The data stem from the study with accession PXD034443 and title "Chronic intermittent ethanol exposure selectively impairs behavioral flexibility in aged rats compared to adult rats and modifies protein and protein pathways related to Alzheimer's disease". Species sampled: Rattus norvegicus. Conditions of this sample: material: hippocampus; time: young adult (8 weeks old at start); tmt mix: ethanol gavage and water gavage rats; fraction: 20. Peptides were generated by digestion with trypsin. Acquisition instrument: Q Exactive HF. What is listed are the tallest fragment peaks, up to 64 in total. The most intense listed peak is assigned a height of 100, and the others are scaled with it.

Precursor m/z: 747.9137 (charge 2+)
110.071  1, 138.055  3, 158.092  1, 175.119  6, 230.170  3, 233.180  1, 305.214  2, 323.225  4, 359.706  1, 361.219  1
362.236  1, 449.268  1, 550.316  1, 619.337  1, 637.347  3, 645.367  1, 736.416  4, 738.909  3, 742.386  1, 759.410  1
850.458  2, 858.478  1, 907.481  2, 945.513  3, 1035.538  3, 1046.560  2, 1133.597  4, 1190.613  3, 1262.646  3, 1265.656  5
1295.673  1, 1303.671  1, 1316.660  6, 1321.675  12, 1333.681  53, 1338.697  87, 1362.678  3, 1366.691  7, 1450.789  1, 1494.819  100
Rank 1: (+304.21)-GSTSVNGQVSVR - 90%
PTMs: a TMTpro tag on the N-terminus
Molecular formula: C55[13C]7H108N18[15N]2O22
Monoisotopic mass: 1493.8123 Da
Explained intensity: 43%
Bond coverage: 10 of 11
From protein: Laminin subunit alpha-5 (Lama5, F1MAN8)
Residues: 942-953
Protein's organism: Rattus norvegicus
Fragment assignments: 158.092 (y(1)-NH3); 175.119 (y(1)); 305.214 (whole tag); 361.219 (y(3)); 362.236 (b(1)); 449.268 (b(2)); 550.316 (b(3)); 619.337 (b(4)-H2O); 637.347 (b(4)); 645.367 (y(6)); 736.416 (b(5)); 738.909 (parent-H2O 2+); 742.386 (y(7)-NH3); 759.410 (y(7)); 850.458 (b(6)); 858.478 (y(8)); 907.481 (b(7)); 945.513 (y(9)); 1035.538 (b(8)); 1046.560 (y(10)); 1133.597 (y(11)); 1303.671 (b(11)-NH3); 1494.819 (parent)